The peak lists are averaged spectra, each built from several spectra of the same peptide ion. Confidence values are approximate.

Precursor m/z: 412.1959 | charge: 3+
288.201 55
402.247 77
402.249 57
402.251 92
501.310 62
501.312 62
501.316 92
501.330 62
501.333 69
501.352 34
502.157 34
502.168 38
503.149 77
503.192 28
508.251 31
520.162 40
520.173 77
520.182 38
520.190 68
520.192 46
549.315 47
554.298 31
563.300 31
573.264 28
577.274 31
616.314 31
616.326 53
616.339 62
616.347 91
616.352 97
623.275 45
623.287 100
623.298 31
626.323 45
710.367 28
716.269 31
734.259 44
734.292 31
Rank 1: QEDM(+15.99)VDVNLR (99%)
Elemental formula: C49H83N15O20S; Explained intensity: 27%; Backbone bonds with an ion: 5 of 9
Annotated peaks: y(2) (288.201) | y(3) (402.247) | y(4) (501.316) | b(4)-18 (502.157) | b(4)-17 (503.149) | b(4) (520.173) | y(5) (616.339) | b(6)-18 (716.269) | b(6) (734.259)

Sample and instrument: Sample origin: Zea mays. Fragmentation was done with CID.